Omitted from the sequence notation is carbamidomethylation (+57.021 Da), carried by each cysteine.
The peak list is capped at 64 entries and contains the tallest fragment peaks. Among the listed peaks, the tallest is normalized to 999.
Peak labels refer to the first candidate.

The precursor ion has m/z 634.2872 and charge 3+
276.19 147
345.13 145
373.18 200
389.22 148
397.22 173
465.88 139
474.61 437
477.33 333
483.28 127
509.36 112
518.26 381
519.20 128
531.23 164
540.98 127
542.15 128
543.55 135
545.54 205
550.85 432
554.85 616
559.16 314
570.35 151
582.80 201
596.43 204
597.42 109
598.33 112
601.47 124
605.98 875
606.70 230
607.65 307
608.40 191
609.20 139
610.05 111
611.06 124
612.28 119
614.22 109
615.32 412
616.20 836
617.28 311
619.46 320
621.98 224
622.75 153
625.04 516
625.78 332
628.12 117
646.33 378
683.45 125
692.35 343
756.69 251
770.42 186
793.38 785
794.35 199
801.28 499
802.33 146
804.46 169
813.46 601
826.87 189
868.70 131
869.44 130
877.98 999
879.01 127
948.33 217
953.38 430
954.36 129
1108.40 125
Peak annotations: y2 (276.19), y3 (389.22), y6²⁺ (397.22), b8-H2O²⁺ (465.88), b8²⁺ (474.61), y7²⁺ (477.33), y4 (518.26), y4+i (519.20), y8²⁺ (550.85), b9²⁺ (554.85), y5 (646.33), b11-H2O²⁺ (683.45), b11²⁺ (692.35), b12²⁺ (756.69), y6 (793.38), y6+i (794.35), b7 (801.28), b7+i (802.33), b13-H2O²⁺ (804.46), b13²⁺ (813.46), b14²⁺ (877.98), b8 (948.33), y7 (953.38), y7+i (954.36), b9 (1108.40)
Candidate: QSYHIGDFCFQEIEK (secure)
Modified residues: only the fixed ones
Calculated monoisotopic mass: 1899.8461 Da
Error: -3.4 ppm
Neutral mass: 1899.840 Da
Peptide ends: one end was not made by the enzyme
Order not shown by the fragments: Q1-D7

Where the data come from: Recorded for this sample: run type: standard; material: synthetic tryptic peptide pool. Instrument: Orbitrap Fusion ETD (fragmentation by CID). Fragment tolerance: 0.5 m/z. Source: synthetic peptides.